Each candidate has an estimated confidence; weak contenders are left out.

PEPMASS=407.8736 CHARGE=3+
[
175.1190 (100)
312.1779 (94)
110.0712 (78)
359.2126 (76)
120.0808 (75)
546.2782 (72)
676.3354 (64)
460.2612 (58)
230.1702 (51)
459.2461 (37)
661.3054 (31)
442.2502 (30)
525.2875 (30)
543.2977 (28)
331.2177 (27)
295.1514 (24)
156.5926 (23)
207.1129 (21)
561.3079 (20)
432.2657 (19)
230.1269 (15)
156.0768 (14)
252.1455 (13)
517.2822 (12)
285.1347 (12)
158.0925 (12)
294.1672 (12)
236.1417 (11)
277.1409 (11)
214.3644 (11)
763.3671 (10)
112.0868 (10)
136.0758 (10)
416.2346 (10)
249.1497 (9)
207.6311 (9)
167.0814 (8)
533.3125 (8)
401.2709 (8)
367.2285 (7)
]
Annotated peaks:
y1	175.1190
y2	312.1779
y2²⁺	156.5926
y3	459.2461
y3²⁺	230.1269
y4	546.2782
y5	661.3054
b1	359.2126
b2	460.2612
b3	561.3079
b4	676.3354
b5	763.3671
y1-NH3	158.0925
y2-H2O	294.1672
y2-NH3	295.1514
b2-H2O	442.2502
b3-H2O	543.2977
a1	331.2177
a2	432.2657
a3	533.3125
internal-FH	285.1347
H immonium	110.0712
R-NH3 immonium	112.0868
F immonium	120.0808
whole tag	230.1702
Likeliest peptide: (+229.16)-ETTDSFHR
Probability correct: 0.99
Mods: a TMT 6/10/11-plex tag on the N-terminus | Elemental formula: C49[13C]4H81N14[15N]O18 | Calculated mass: 1220.5989 Da | From protein: Di-N-acetylchitobiase (CTBS, Q01459) | Organism: Homo sapiens | Order not shown by the fragments: none

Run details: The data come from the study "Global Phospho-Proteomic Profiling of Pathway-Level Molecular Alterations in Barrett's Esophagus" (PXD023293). The sample was prepared from Homo sapiens. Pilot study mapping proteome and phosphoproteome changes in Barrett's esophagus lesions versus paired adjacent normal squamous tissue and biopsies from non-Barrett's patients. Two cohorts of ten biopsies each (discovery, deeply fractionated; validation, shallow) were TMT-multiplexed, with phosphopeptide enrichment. Sample conditions: material: esophageal biopsy; multiplexed: Barrett's esophagus, paired adjacent normal and non-Barrett's control biopsies. The protein sample was treated with trypsin for digestion. The spectra were recorded on Q Exactive HF-X. The software merged each recognised isotope cluster into one peak at charge 1.